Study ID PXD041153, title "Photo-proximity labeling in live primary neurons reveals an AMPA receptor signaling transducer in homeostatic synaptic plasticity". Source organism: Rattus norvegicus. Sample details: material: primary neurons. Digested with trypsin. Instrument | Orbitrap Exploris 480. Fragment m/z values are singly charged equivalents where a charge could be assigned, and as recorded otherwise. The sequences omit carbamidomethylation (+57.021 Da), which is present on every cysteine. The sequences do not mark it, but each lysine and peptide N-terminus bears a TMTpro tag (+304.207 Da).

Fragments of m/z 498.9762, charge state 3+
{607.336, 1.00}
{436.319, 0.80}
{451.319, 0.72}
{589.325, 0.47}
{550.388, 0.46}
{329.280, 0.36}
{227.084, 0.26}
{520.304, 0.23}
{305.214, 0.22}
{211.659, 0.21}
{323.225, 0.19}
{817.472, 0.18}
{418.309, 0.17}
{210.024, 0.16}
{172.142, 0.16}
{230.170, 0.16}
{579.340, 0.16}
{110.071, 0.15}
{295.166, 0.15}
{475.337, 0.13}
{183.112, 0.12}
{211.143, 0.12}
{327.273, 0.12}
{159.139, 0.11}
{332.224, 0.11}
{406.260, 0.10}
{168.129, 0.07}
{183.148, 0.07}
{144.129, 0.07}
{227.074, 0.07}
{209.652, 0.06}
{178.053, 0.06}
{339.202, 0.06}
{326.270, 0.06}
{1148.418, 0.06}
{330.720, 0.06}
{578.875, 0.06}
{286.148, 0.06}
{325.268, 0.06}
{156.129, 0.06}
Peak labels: 183.148 (internal PL-CO), 211.143 (internal PL), 305.214 (whole tag), 339.202 (internal PLQ), 406.260 (b1), 451.319 (y1), 520.304 (b2), 550.388 (y2), 579.340 (a3), 589.325 (b3-H2O), 607.336 (b3), 817.472 (b5)
Candidate peptides:
- TNSPLQVK 0.99
Mods: only the fixed ones
Molecular formula: C54[13C]14H117N13[15N]4O19
Error: +0.3 ppm
Explained intensity: 48%
Bonds covered: 6 of 7
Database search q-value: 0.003
From protein: Contactin associated protein 2 (Cntnap2, A0A8I6GH02)
Location: 484-491
Organism: Rattus norvegicus
Order not fixed by the main ion series: P4-L5